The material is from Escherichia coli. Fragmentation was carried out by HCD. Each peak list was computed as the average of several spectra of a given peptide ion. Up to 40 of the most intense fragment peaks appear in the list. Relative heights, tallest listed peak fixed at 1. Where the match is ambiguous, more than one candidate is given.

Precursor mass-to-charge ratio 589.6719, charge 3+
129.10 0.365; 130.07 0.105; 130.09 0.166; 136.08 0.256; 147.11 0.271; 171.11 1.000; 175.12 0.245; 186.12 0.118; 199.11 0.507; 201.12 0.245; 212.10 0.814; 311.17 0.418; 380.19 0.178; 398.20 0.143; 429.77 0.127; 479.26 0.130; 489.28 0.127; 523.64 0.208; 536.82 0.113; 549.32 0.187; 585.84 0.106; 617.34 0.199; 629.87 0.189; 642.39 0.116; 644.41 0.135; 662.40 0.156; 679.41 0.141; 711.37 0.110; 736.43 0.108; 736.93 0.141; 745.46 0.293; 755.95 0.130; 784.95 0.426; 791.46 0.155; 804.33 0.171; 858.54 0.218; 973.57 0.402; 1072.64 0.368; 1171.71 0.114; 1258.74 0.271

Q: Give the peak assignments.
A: y1 +K = 147.11, y5 = 644.41, y6 +T = 745.46, y7 +L = 858.54, y7²⁺ = 429.77, y8 +D = 973.57, y9 +V = 1072.64, y9²⁺ = 536.82, y10 +V = 1171.71, y11 +S = 1258.74, y11²⁺ = 629.87, y12²⁺ +V = 679.41, y13²⁺ +N = 736.43, y14²⁺ +P = 784.95, y14³⁺ = 523.64, b2 +PT = 199.11, y1-H2O = 129.10, y1-NH3 = 130.09, a2 = 171.11, internal TV = 201.12, internal PN = 212.10, internal PNV = 311.17, internal PNVS = 398.20, y13²⁺ iso1 = 736.93

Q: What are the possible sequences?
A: {"PTPNVSVVDLTVRLEK": "99%"}